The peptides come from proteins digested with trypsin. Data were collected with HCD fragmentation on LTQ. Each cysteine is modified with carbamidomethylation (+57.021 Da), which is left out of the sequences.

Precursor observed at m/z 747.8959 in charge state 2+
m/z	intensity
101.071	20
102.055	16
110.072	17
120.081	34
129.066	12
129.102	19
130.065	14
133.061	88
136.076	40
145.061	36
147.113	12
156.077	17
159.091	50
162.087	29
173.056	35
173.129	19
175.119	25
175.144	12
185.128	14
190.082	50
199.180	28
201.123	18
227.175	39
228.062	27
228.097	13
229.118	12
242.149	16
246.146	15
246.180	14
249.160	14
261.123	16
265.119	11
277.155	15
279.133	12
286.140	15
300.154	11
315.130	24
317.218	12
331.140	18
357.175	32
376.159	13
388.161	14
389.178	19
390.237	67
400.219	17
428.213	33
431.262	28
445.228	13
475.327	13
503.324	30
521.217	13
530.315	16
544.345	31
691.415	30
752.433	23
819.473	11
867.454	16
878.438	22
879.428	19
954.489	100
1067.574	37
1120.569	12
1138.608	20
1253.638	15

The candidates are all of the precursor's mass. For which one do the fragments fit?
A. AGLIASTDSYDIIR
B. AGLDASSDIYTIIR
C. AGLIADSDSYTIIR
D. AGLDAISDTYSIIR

Select D (AGLDAISDTYSIIR). Matched b and y ions: 4 for A, 8 for B, 7 for C and 11 for D.

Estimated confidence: 0.99
Peak identities:
mz,ion
101.071,a2
129.066,b2
136.076,immonium Y
175.119,y1
242.149,b3
286.140,internal-GLD
300.154,internal-LDA
357.175,b4
400.219,a5
428.213,b5
752.433,y6
867.454,y7
954.489,y8
1067.574,y9
1138.608,y10
1253.638,y11